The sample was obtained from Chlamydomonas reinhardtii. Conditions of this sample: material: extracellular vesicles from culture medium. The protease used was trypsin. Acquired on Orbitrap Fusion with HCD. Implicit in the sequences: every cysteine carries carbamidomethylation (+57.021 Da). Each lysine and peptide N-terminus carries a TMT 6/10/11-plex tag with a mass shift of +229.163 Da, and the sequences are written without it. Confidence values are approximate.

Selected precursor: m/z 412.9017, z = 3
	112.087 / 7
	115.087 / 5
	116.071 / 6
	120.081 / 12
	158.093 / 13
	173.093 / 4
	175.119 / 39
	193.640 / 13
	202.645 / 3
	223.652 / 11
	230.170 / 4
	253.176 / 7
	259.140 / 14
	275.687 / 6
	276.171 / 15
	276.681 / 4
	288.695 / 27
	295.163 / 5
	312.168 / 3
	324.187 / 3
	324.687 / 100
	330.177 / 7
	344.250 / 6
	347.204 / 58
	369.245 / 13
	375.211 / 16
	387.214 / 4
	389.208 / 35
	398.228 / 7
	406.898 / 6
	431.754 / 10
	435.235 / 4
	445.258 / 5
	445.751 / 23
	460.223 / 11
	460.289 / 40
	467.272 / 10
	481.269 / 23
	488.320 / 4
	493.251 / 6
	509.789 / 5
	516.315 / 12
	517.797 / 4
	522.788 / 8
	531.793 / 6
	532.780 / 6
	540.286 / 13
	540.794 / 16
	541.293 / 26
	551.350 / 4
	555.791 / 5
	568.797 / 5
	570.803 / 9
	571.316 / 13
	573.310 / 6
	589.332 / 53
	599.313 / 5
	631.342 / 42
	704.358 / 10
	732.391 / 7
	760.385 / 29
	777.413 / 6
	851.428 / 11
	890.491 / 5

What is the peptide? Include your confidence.
RFDELATR
Estimated probability: 0.99

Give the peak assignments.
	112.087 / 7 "immonium R-NH3"
	115.087 / 5 "?"
	116.071 / 6 "?"
	120.081 / 12 "immonium F"
	158.093 / 13 "y1-NH3"
	173.093 / 4 "internal AT"
	175.119 / 39 "y1"
	193.640 / 13 "b1++"
	202.645 / 3 "?"
	223.652 / 11 "?"
	230.170 / 4 "cleaved tag"
	253.176 / 7 "?"
	259.140 / 14 "y2-NH3"
	275.687 / 6 "?"
	276.171 / 15 "?"
	276.681 / 4 "?"
	288.695 / 27 "?"
	295.163 / 5 "?"
	312.168 / 3 "?"
	324.187 / 3 "?"
	324.687 / 100 "b3++"
	330.177 / 7 "y3-NH3"
	344.250 / 6 "?"
	347.204 / 58 "y3"
	369.245 / 13 "?"
	375.211 / 16 "?"
	387.214 / 4 "?"
	389.208 / 35 "b4++"
	398.228 / 7 "?"
	406.898 / 6 "precursor-H2O+++"
	431.754 / 10 "?"
	435.235 / 4 "?"
	445.258 / 5 "?"
	445.751 / 23 "b5++"
	460.223 / 11 "?"
	460.289 / 40 "y4"
	467.272 / 10 "?"
	481.269 / 23 "b6++"
	488.320 / 4 "?"
	493.251 / 6 "?"
	509.789 / 5 "?"
	516.315 / 12 "b2-NH3"
	517.797 / 4 "?"
	522.788 / 8 "b7-H2O++"
	531.793 / 6 "b7++"
	532.780 / 6 "?"
	540.286 / 13 "?"
	540.794 / 16 "?"
	541.293 / 26 "?"
	551.350 / 4 "?"
	555.791 / 5 "?"
	568.797 / 5 "?"
	570.803 / 9 "?"
	571.316 / 13 "y5-H2O"
	573.310 / 6 "?"
	589.332 / 53 "y5"
	599.313 / 5 "?"
	631.342 / 42 "b3-NH3"
	704.358 / 10 "y6"
	732.391 / 7 "?"
	760.385 / 29 "b4-NH3"
	777.413 / 6 "b4"
	851.428 / 11 "y7"
	890.491 / 5 "b5"